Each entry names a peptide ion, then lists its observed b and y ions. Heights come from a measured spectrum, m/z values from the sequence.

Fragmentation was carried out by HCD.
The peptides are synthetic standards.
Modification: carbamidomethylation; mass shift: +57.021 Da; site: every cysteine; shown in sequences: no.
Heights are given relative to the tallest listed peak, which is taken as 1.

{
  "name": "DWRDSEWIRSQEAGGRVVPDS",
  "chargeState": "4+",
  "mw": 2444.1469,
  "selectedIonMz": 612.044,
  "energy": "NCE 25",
  "mz_values": [106.0499, 318.1296, 395.1617, 488.2014, 530.2428, 643.9698, 676.9927, 710.0155, 729.3890, 730.3393, 735.8866, 742.3664, 780.7087, 786.4105, 789.3162, 794.8606, 828.9263],
  "intensity_values": [0.165, 0.194, 0.013, 0.008, 0.022, 0.022, 0.077, 1.000, 0.015, 0.043, 0.020, 0.084, 0.725, 0.058, 0.028, 0.107, 0.018],
  "ann": ["y1", "y3", "b6 2+", "b7 2+", "b12 3+", "b16 3+", "b17 3+", "b18 3+", "y7", "b11 2+", "y14 2+", "b19 3+", "b20 3+", "y8", "b6", "b12 2+", "y15 2+"]
}

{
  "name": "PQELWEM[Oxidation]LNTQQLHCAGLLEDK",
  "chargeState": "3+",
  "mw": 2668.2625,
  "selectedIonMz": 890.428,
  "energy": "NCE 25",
  "mz_values": [147.1128, 226.1186, 262.1397, 355.1612, 391.1823, 468.2453, 504.2664, 521.7529, 578.2950, 654.3246, 674.3719, 783.3672, 813.8989, 870.4409, 882.9223, 905.4397, 943.9586, 1008.4799, 1042.4987, 1043.4867, 1101.5195, 1158.0615, 1222.5829],
  "intensity_values": [0.293, 1.000, 0.483, 0.958, 0.179, 0.794, 0.136, 0.144, 0.116, 0.411, 0.167, 0.177, 0.215, 0.302, 0.181, 0.298, 0.309, 0.630, 0.384, 0.320, 0.879, 0.314, 0.561],
  "ann": ["y1", "b2", "y2", "b3", "y3", "b4", "y4", "y9 2+", "y10 2+", "b5", "y6", "b6", "y14 2+", "y15 2+", "b14 2+", "y8", "y16 2+", "y17 2+", "y9", "b8", "y18 2+", "y19 2+", "y20 2+"]
}

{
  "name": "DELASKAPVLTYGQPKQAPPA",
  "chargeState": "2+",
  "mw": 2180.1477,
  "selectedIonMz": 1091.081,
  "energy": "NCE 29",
  "mz_values": [187.1077, 245.0768, 284.1605, 355.1976, 358.1609, 429.1980, 516.2300, 644.3250, 708.4039, 715.3621, 833.4698, 876.9858, 893.4839, 911.4833, 912.5043, 913.9860, 949.5045, 998.0309, 1024.5674, 1033.5676, 1056.5472, 1125.6150, 1157.5950, 1270.6790, 1466.8002, 1473.7584],
  "intensity_values": [0.129, 0.097, 1.000, 0.077, 0.177, 0.175, 0.132, 0.078, 0.207, 0.386, 0.036, 0.046, 0.054, 0.049, 0.026, 0.118, 0.270, 0.056, 0.067, 0.055, 0.052, 0.040, 0.049, 0.049, 0.156, 0.041],
  "ann": ["y2", "b2", "y3", "y4", "b3", "b4", "b5", "b6", "y7", "b7", "y16 2+", "y17 2+", "y9", "b9", "y18 2+", "b17 2+", "b18 2+", "b19 2+", "b10", "y20 2+", "y10", "b11", "y11", "y12", "y14", "b14"]
}

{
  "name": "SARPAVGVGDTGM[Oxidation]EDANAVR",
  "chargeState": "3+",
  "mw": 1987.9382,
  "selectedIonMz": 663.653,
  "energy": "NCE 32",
  "mz_values": [158.0924, 159.0764, 175.1190, 274.1874, 291.6715, 315.1775, 320.1823, 345.2245, 369.7165, 398.2272, 455.7407, 459.2674, 461.2084, 483.2674, 489.7191, 506.2645, 530.3045, 534.7753, 540.2429, 582.3358, 608.2930, 639.3573, 645.3315, 672.8143, 738.4257, 765.8463, 774.3741, 795.4471, 910.4741, 921.4095, 978.4309, 1011.5218, 1068.5432, 1079.4786, 1194.5055, 1215.5786, 1251.5270],
  "intensity_values": [0.020, 0.040, 0.273, 0.156, 0.019, 0.263, 0.098, 0.169, 0.091, 0.044, 0.030, 0.270, 0.119, 0.160, 0.048, 0.146, 0.556, 0.083, 0.088, 0.418, 0.045, 0.895, 0.785, 0.018, 0.670, 0.016, 1.000, 0.316, 0.707, 0.221, 0.403, 0.189, 0.264, 0.087, 0.046, 0.034, 0.115],
  "ann": ["b3 2+", "b2", "y1", "y2", "b6 2+", "b3", "b7 2+", "y3", "b8 2+", "b9 2+", "b10 2+", "y4", "y8 2+", "b5", "y9 2+", "b11 2+", "y5", "b12 2+", "y10 2+", "b6", "b13 2+", "b7", "y6", "b14 2+", "b8", "b16 2+", "y7", "b9", "b10", "y8", "y9", "b11", "b12", "y10", "y11", "b13", "y12"]
}

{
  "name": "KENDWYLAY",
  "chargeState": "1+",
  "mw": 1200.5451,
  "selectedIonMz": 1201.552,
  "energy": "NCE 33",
  "mz_values": [258.1448, 372.1878, 487.2147, 673.2940, 836.3574, 949.4414, 1020.4785],
  "intensity_values": [0.121, 0.307, 1.000, 0.522, 0.835, 0.836, 0.644],
  "ann": ["b2", "b3", "b4", "b5", "b6", "b7", "b8"]
}

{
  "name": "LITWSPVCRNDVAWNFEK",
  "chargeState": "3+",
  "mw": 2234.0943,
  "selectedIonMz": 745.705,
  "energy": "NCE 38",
  "mz_values": [147.1128, 227.1754, 276.1554, 328.2231, 423.2238, 537.2667, 723.3461, 769.3644, 794.3832, 817.8908, 861.4069, 893.4516, 954.4465, 1004.9703],
  "intensity_values": [0.566, 1.000, 0.400, 0.210, 0.532, 0.479, 0.258, 0.037, 0.207, 0.266, 0.283, 0.110, 0.091, 0.129],
  "ann": ["y1", "b2", "y2", "b3", "y3", "y4", "y5", "y12 2+", "y6", "y13 2+", "y14 2+", "y7", "y15 2+", "y16 2+"]
}

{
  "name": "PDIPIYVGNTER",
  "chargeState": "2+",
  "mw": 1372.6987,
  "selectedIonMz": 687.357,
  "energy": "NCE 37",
  "mz_values": [175.1190, 213.0870, 304.1616, 326.1711, 405.2092, 423.2238, 519.2521, 524.7747, 576.2736, 675.3420, 838.4053, 951.4894, 1048.5422, 1161.6262, 1276.6532],
  "intensity_values": [0.092, 1.000, 0.018, 0.098, 0.020, 0.034, 0.016, 0.016, 0.130, 0.138, 0.375, 0.149, 0.921, 0.037, 0.044],
  "ann": ["y1", "b2", "y2", "b3", "y3", "b4", "y4", "y9 2+", "y5", "y6", "y7", "y8", "y9", "y10", "y11"]
}

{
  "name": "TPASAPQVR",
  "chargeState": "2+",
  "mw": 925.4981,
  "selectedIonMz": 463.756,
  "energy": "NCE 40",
  "mz_values": [175.1190, 199.1077, 250.1530, 270.1448, 413.2325, 499.2987, 570.3358, 657.3679, 728.4050, 825.4577],
  "intensity_values": [0.666, 0.274, 0.094, 0.112, 0.122, 0.560, 0.209, 0.953, 1.000, 0.139],
  "ann": ["y1", "b2", "y4 2+", "b3", "y8 2+", "y4", "y5", "y6", "y7", "y8"]
}